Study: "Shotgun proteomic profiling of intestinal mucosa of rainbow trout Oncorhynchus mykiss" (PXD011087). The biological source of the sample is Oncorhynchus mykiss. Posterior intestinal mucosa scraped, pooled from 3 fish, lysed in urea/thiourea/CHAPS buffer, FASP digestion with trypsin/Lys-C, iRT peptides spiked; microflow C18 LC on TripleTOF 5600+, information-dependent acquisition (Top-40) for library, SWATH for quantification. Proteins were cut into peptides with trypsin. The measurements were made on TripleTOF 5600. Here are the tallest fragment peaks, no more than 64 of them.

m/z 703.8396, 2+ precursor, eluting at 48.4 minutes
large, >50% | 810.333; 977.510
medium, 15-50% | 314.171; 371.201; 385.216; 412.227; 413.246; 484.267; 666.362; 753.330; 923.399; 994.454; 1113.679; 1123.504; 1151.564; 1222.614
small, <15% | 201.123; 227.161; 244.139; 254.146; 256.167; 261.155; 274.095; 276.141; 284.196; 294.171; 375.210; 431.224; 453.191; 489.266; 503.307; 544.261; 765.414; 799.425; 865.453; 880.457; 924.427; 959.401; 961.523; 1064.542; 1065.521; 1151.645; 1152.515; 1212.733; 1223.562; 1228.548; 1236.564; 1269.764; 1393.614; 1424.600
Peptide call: AVLEALGSC(cam)MNNK (99%)
Theoretical neutral mass: 1405.6694 Da
Error: -3.4 ppm
Explained intensity: 28%
Bond coverage: 6 of 12
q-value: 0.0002
Neutral mass: 1405.665 Da
Order not fixed by the main ion series: A1-V2, G7-N11, N12-K13
Peak identities: 261.155 (y2), 284.196 (b3), 314.171 (int(LEA)), 413.246 (b4), 810.333 (y7), 923.399 (y8), 994.454 (y9), 1123.504 (y10), 1236.564 (y11)